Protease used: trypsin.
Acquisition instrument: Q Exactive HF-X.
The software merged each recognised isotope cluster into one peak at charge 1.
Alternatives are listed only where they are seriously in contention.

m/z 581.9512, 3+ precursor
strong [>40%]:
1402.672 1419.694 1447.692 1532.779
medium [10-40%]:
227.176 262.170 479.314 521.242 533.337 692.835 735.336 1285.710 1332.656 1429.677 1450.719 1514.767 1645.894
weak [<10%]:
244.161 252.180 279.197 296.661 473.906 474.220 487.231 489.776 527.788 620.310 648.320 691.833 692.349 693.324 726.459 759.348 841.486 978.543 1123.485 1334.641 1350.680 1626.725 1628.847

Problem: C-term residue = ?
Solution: Lysine (K)

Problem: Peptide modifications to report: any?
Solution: Yes. To be listed: phosphorylation on S3, a SILAC label on K9 and a SILAC label on K14.

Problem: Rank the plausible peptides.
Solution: LLS[Phospho]QEDHDK[Label:2H(4)]DTVQK[Label:2H(4)], 0.99

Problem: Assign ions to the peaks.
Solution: 227.176 b2, 262.170 y2-NH3, 279.197 y2, 479.314 y4, 489.776 y8^2+, 726.459 y6, 759.348 y12^2+, 841.486 y7, 978.543 y8, 1332.656 y11-H2O, 1350.680 y11, 1419.694 y12-H3PO4, 1532.779 y13-H3PO4

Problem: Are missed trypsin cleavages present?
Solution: None.

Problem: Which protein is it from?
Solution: Ankyrin repeat domain-containing protein 27 (ANKRD27, Q96NW4), residues 416 to 429.